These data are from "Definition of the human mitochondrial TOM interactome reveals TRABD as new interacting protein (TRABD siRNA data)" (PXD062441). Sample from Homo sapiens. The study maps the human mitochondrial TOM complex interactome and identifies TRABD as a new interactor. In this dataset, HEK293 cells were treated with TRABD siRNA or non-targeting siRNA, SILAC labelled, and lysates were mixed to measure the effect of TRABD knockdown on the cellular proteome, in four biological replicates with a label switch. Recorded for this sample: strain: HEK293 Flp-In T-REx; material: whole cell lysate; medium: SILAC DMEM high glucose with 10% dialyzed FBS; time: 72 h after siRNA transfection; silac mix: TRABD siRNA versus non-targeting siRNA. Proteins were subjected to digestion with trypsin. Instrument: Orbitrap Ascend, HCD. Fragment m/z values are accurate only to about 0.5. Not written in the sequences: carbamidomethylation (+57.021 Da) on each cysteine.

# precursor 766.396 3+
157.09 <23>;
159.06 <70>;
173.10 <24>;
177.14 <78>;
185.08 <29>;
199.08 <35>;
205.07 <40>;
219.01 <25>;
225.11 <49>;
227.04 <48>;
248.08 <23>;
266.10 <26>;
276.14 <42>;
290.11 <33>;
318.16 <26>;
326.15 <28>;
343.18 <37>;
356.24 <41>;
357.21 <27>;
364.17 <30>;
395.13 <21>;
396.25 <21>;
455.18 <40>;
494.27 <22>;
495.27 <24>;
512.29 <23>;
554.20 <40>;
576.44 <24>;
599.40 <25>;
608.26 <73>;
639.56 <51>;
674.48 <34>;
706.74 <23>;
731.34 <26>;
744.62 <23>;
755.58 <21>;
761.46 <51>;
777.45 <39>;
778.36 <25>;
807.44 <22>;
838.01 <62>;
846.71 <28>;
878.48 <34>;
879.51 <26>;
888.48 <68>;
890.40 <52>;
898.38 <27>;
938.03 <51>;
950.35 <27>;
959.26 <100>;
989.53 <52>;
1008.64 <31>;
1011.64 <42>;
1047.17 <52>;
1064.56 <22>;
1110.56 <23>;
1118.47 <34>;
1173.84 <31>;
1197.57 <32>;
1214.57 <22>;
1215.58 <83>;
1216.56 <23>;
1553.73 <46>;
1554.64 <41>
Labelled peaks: 495.27 y4, 608.26 y5, 744.62 y6, 706.74 y12^2, 838.01 y14^2, 888.48 y15^2, 938.03 y16^2, 1011.64 y17^2, 1047.17 y18^2, 205.07 b2, 276.14 b3, 1553.73 b14, 777.45 b14^2, 266.10 y2-17, 755.58 y13-18^2, 177.14 a2, 395.13 a4, 494.27 a5, 248.08 a3 or y4^2, 1554.64 b14+i
Peptide: GFAFVTFDDHDSVDK[+8.0142]IVIQK[+8.0142], 99%
Mods: a heavy SILAC label on K15 and a heavy SILAC label on K20; Calculated monoisotopic mass: 2296.1710 Da; Neutral mass: 2296.166 Da